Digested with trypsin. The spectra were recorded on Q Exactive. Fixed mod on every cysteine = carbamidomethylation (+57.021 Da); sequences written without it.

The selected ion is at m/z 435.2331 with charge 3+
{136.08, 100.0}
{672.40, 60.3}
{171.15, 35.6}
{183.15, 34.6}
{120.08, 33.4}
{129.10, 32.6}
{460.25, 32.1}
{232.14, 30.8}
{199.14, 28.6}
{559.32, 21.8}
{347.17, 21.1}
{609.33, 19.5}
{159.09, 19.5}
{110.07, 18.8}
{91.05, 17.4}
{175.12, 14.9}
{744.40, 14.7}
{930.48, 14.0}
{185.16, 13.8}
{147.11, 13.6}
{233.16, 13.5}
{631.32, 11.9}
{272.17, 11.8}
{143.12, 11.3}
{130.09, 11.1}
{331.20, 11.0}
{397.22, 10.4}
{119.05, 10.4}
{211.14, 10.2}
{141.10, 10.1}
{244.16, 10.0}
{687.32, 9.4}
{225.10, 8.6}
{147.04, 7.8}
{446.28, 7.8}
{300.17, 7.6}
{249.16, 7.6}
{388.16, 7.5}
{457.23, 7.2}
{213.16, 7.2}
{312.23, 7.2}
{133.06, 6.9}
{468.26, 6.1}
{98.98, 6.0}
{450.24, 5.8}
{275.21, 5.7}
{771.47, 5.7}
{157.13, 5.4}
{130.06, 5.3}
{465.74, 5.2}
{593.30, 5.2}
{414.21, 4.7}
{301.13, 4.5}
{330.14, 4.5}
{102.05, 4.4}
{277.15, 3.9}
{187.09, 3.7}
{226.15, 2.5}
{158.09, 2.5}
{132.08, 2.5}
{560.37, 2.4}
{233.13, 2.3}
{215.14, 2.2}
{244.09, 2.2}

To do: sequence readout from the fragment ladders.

The 3+ precursor at m/z 435.2331 corresponds to a neutral mass of 1302.677 Da.

We read the y series from the C-terminus, starting from water plus a proton (19.018):
y1 147.11: +128.09 = K
y2 244.16: +97.05 = P
y3 331.20: +87.04 = S
y4 468.26: +137.06 = H
y5 631.32: +163.06 = Y
y6 744.40: +113.08 = L/I
y7 930.48: +186.08 = W
Remaining mass between the last y ion and MH+: 373.20 = unidentified residues

Reading, N- to C-terminus: <373.20>WLYHSPK (unresolved stretches are given as masses). Leu and Ile weigh the same, so both are written L.

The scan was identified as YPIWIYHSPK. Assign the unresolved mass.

- YPI: calculated 373.200, observed 373.20
Total: 1302.676 Da calculated, 1302.677 Da from the precursor.

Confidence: confident, 99%
Marked peaks: 136.08: immonium Y, 129.10: y1-H2O+, 159.09: immonium W, 110.07: immonium H, 744.40: y6+, 930.48: y7+, 147.11: y1+, 631.32: y5+, 130.09: y1-NH3+, 331.20: y3+, 397.22: internal PIW, 244.16: y2+, 388.16: internal YHS, 457.23: y7-NH3++, 468.26: y4+, 450.24: y4-H2O+, 465.74: y7++, 414.21: internal IYH, 226.15: y2-H2O+, 233.13: a2+